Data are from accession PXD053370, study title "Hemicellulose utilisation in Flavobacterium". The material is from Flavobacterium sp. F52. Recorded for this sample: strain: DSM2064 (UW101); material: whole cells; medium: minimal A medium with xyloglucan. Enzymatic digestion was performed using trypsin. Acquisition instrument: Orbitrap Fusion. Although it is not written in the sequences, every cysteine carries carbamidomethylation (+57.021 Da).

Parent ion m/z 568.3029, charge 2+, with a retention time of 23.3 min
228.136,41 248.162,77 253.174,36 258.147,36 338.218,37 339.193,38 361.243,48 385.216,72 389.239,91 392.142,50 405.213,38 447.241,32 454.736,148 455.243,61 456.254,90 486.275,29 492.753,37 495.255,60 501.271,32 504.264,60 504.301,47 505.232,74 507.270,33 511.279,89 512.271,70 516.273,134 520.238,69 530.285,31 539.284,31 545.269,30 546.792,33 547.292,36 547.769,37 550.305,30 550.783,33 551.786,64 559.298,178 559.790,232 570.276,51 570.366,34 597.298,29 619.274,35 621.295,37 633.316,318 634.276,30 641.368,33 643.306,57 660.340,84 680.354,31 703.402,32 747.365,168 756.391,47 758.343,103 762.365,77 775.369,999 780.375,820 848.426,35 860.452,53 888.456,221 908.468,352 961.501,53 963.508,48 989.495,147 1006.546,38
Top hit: NLKFEDLEK, 99%
Mods: none
Theoretical neutral mass: 1134.5921 Da
Mass error: -0.7 ppm
Explained intensity: 50%
Marked peaks:
- y3, 389.239
- y4, 504.264
- y5, 633.316
- y6, 780.375
- y7, 908.468
- y7^2, 454.736
- y8^2, 511.279
- b2, 228.136
- b6, 747.365
- b7, 860.452
- b8, 989.495
- b8^2, 495.255
- y2-18, 258.147
- y6-18, 762.365
- b3-18, 338.218
- b4-17, 486.275
- a8, 961.501
- p-18^2, 559.298
- p-17^2, 559.790
- internal-FED, 392.142
- internal-KFE, 405.213
- internal-KFED, 520.238
Likely interfering peptide: RIDAFGDITK [z=2] - y2 248.162, y3 361.243, b3 385.216, b4 456.254, b7 775.369, b8 888.456